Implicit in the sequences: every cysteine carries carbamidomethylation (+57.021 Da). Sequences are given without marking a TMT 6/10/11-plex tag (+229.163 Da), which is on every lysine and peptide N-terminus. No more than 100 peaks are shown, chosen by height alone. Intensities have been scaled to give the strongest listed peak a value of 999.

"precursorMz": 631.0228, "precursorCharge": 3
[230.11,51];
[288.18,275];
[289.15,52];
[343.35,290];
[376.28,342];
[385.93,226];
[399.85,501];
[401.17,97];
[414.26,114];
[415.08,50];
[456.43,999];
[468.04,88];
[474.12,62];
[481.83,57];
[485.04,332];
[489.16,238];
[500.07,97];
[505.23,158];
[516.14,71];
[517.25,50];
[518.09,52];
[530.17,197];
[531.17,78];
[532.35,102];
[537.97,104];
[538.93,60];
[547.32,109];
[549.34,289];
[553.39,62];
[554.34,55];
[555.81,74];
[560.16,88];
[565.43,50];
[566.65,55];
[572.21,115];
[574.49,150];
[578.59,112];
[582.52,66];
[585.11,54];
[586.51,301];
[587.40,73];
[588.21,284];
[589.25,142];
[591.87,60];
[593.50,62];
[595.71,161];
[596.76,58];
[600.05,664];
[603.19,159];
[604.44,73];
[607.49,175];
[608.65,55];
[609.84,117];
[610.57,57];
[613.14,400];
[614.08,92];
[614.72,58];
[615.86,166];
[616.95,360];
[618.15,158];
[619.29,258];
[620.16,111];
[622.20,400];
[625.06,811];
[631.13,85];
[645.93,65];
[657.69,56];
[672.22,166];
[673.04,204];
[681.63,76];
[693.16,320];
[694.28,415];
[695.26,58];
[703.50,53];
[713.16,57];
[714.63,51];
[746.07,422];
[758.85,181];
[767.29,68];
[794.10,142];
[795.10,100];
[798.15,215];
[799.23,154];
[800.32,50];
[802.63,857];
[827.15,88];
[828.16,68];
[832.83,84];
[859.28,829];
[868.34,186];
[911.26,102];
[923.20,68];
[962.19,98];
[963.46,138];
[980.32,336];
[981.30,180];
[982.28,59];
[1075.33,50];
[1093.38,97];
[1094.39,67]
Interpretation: PFNPLLGETYELIR, probability 99%
Modified residues: only the fixed ones
Calculated monoisotopic mass: 1890.0454 Da
Matched intensity: 41%
Bonds covered: 11 of 13
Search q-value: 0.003
From protein: Oxysterol-binding protein-related protein 2 (Osbpl2, Q8BX94)
Position in protein: 151-164
Species: Mus musculus
Observed mass: 1890.047 Da
Stretches of unproven order: P1-F2, P4-L5
Fragment assignments:
ion	m/z
y2	288.18
y3	401.17
b2	474.12
b7++	485.04
y4	530.17
y4 isotope	531.17
y9++	547.32
b8++	549.34
a3	560.16
b3	588.21
b3 isotope	589.25
b9++	600.05
precursor-H2O+++	625.06
b10-H2O++	672.22
y5	693.16
b11++	746.07
y6	794.10
b5	798.15
b12++	802.63
b13++	859.28
b6	911.26
y7	923.20
y8	980.32
y8 isotope	981.30
y9	1093.38
y9 isotope	1094.39

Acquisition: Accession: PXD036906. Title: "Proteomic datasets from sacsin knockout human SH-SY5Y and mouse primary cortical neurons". Taxon: Mus musculus. Digestion enzyme: trypsin. Peptide fragmentation: CID. Expect fragment mass errors of up to 0.5 m/z.